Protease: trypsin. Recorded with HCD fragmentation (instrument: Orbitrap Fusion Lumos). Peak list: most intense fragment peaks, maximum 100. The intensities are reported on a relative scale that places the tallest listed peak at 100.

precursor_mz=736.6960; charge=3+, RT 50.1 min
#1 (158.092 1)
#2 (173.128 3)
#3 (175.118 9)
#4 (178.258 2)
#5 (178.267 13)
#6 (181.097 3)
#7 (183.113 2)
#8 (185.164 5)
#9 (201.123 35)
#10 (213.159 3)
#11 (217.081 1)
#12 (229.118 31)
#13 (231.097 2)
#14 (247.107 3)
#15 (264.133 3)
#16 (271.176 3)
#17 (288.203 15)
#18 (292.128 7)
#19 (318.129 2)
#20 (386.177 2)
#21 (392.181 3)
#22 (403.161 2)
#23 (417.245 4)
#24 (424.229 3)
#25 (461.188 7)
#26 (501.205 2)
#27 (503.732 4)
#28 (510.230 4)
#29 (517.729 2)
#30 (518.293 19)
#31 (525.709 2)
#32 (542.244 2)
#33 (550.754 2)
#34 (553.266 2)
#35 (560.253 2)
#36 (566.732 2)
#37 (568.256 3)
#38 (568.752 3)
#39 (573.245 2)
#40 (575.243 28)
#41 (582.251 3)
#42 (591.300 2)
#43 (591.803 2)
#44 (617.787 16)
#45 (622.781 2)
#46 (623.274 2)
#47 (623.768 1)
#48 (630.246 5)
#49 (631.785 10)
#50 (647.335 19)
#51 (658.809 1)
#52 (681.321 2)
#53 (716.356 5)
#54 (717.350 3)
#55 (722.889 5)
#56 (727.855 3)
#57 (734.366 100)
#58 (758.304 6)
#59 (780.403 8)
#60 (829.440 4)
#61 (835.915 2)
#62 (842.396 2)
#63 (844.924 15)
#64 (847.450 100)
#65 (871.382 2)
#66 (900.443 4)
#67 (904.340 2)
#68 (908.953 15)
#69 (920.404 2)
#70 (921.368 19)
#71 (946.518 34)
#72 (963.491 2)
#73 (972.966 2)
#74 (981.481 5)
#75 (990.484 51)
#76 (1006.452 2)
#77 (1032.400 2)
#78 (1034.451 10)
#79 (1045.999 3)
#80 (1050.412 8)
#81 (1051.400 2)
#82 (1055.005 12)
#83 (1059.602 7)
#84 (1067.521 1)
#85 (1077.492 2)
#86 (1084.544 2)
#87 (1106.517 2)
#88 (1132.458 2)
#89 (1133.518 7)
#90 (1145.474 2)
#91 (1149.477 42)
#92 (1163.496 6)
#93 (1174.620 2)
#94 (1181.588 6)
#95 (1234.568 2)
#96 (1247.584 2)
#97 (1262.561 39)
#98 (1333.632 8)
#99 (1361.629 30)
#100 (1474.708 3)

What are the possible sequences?
VEYQEDRNDLVISETELR
Confidence: 0.99

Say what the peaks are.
{"158.092": "y1-17", "175.118": "y1", "185.164": "int(LV-28)", "201.123": "a2", "213.159": "int(LV)", "217.081": "int(SE)", "229.118": "b2", "231.097": "int(ET)", "264.133": "int(YQ-28)", "271.176": "y2-17", "288.203": "y2", "292.128": "int(YQ)", "318.129": "int(SET)", "386.177": "int(DRN)", "392.181": "b3", "417.245": "y3", "424.229": "y7^2", "501.205": "int(DRND)", "517.729": "b8^2", "518.293": "y4", "566.732": "b9-17^2", "575.243": "b9^2", "622.781": "b10-18^2", "623.274": "b10-17^2", "631.785": "b10^2", "647.335": "y5", "681.321": "b11^2", "716.356": "y6-18", "722.889": "y12^2", "734.366": "y6", "780.403": "y13^2", "829.440": "y7-18", "835.915": "y14-18^2", "844.924": "y14^2", "847.450": "y7", "900.443": "y15-17^2", "908.953": "y15^2", "920.404": "b7", "946.518": "y8", "981.481": "y16-18^2", "990.484": "y16^2", "1006.452": "a8", "1034.451": "b8", "1045.999": "y17-18^2", "1055.005": "y17^2", "1059.602": "y9", "1132.458": "b9-17", "1149.477": "b9", "1174.620": "y10", "1234.568": "a10", "1262.561": "b10", "1333.632": "a11", "1361.629": "b11", "1474.708": "b12"}

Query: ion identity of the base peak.
Ion y6 is the peak at m/z 734.366: the last 6 residues (SETELR), charge 1+.

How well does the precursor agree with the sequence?
Computed m/z 736.6975, giving -2.0 ppm error.